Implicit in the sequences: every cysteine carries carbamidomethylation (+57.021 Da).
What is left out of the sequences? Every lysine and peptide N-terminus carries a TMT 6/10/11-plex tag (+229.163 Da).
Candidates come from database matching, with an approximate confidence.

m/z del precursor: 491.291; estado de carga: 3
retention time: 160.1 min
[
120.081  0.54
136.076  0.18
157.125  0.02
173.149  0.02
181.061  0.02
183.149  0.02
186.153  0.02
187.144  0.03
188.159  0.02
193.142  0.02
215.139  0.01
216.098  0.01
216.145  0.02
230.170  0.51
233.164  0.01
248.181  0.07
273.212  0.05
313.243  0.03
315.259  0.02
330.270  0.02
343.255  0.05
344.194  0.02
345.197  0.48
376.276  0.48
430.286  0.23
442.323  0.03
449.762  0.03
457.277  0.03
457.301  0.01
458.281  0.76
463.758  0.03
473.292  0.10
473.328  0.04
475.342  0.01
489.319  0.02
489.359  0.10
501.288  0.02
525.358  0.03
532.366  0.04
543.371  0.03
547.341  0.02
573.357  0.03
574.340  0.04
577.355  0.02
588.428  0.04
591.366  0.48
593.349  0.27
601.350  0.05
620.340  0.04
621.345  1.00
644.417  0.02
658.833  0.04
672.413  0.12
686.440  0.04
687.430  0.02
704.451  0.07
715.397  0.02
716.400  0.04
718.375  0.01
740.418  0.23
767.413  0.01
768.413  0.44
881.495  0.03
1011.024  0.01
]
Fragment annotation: 120.081 imm. F, 136.076 imm. Y, 187.144 internal LT-CO, 215.139 internal LT, 216.098 internal TN, 230.170 whole tag, 345.197 b1, 376.276 y1, 430.286 a2, 458.281 b2, 473.292 y2-NH3, 573.357 y3-H2O, 574.340 y3-NH3, 591.366 y3, 593.349 a3, 621.345 b3, 686.440 y4-H2O, 687.430 y4-NH3, 704.451 y4, 740.418 a4, 768.413 b4, 881.495 b5
Shortlist:
* DLYFLTNK, 98%
Mods: only the fixed ones | Molecular formula: C64[13C]8H112N12[15N]2O18 | Theoretical neutral mass: 1470.8488 Da | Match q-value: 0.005 | Source protein: Protein EFR3 homolog A (EFR3A, Q14156) | Residues whose order the peaks leave open: T6-N7

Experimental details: The sample was taken from Homo sapiens. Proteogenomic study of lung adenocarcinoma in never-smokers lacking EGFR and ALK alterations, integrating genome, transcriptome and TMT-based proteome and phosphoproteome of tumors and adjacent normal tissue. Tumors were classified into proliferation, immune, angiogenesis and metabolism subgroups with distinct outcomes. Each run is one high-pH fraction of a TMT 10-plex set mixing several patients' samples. Sample details: material: lung tissue; clinical group: never-smoker lung adenocarcinoma without EGFR or ALK alteration; extract: tryptic peptides, high-pH reversed-phase fraction, global proteome; fraction: 19. Protease used: trypsin. Acquired on Q Exactive with HCD.